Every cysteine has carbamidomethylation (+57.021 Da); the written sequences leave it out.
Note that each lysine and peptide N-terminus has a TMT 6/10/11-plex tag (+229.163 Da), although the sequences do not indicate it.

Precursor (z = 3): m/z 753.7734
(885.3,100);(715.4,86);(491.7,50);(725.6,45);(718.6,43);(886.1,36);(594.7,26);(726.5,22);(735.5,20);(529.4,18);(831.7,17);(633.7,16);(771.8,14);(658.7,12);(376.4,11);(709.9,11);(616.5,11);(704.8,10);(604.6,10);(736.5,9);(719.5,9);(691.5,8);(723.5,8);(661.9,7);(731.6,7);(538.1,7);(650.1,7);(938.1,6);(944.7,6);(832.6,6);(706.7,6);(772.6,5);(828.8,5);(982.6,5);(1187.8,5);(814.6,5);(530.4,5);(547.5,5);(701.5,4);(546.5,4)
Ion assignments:
885.3 → b14^2+
715.4 → b11^2+
718.6 → y4
594.7 → b9^2+
831.7 → y5
771.8 → b12^2+
658.7 → b10^2+
376.4 → y1
604.6 → y3
719.5 → y4 isotope
731.6 → b5
538.1 → b8^2+
944.7 → y6
832.6 → y5 isotope
828.8 → b13^2+
1187.8 → b9
814.6 → y5-NH3
547.5 → b3
701.5 → y4-NH3
Ranked matches:
1) FAVLANN(deam)NLQILNIN(deam)K (prob. 35%)
2) FAVLAN(deam)NNLQILNIN(deam)K (prob. 30%)
3) FAVLANNN(deam)LQILNIN(deam)K (prob. 30%)
The doubt is over which residue is modified.
Protein's organism: Mus musculus
Observed mass: 2258.298 Da

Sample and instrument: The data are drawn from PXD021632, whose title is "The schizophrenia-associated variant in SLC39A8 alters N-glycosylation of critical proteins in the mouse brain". Organism of origin: Mus musculus. The sample: material: cerebral cortex; time: adult; extract: N-glycopeptides (HILIC and multi-lectin enrichment, PNGase F deglycosylated); fraction: 14. Proteolysis was carried out with trypsin. Spectra were recorded on Orbitrap Fusion Lumos using CID fragmentation. Fragment m/z values are accurate only to about 0.5.